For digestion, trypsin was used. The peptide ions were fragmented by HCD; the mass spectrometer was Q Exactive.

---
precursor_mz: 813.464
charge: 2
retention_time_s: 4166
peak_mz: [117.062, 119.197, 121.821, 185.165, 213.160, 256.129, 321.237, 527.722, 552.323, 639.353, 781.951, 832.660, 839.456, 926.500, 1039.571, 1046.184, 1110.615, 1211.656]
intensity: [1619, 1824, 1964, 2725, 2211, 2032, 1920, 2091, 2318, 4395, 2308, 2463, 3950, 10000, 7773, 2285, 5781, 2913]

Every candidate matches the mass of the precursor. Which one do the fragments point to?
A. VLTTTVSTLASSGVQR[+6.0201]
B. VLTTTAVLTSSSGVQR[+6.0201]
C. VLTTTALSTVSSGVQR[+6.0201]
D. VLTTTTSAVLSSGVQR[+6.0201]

C, sequence VLTTTALSTVSSGVQR[+6.0201]. Number of matched b and y ions: 5 for A, 6 for B, 8 for C and 5 for D.

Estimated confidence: 0.99
Marked peaks:
y(5) 552.323
y(6) 639.353
y(8) 839.456
y(9) 926.500
y(10) 1039.571
y(11) 1110.615
y(12) 1211.656
b(2) 213.160
a(2) 185.165